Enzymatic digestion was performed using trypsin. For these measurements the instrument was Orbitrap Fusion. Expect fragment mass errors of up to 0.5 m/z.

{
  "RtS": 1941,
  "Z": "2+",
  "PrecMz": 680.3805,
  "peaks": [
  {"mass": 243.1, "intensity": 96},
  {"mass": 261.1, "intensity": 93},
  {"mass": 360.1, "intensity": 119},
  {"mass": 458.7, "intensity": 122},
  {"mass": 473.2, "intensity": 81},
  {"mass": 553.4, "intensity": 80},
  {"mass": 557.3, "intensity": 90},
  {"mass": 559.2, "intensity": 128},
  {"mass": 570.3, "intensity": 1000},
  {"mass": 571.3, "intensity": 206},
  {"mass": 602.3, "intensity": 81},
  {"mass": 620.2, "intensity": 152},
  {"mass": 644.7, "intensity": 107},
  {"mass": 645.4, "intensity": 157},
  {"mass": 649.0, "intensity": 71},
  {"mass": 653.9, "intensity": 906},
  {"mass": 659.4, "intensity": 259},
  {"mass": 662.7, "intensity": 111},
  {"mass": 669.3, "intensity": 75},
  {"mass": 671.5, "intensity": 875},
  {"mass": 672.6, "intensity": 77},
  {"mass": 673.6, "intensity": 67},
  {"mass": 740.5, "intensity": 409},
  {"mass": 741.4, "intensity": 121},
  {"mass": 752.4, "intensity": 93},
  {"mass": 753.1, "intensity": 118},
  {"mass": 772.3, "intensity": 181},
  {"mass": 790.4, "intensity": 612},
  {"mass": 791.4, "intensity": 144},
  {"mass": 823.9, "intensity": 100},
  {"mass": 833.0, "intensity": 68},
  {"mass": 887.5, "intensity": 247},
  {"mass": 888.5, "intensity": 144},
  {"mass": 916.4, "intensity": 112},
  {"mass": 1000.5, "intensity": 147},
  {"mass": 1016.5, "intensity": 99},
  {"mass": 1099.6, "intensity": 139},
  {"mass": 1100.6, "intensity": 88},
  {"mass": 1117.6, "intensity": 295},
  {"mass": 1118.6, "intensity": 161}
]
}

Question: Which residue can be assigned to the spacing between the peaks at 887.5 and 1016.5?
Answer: For a gap of 129.0, the match is glutamate (E), with residue mass 129.0.

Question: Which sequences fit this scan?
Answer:
  IETEFGIPIVNK | 0.99

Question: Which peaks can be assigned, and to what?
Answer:
243.1 → b2
261.1 → y2
360.1 → y3
473.2 → b4 or y4
553.4 → y5-NH3
559.2 → y10++
570.3 → y5
571.3 → y5 M+1
602.3 → b5-H2O
620.2 → b5
671.5 → prec-H2O++
740.5 → y7
741.4 → y7 M+1
772.3 → b7-H2O
790.4 → b7
791.4 → b7 M+1
887.5 → y8
888.5 → y8 M+1
1000.5 → b9
1016.5 → y9
1099.6 → b10
1100.6 → b10 M+1
1117.6 → y10
1118.6 → y10 M+1

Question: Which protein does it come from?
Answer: UPF0210 protein B2M23_19310 (B2M23_19310, A0AAC9QXS4), residues 63 to 74; number of other genes with the same peptide: 2.

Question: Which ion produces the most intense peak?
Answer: m/z: 570.3 | Ion: y5 | Description: the last 5 residues (PIVNK), charge 1+

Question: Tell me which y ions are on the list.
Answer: y2, y3, y5, y7, y8, y9 and y10.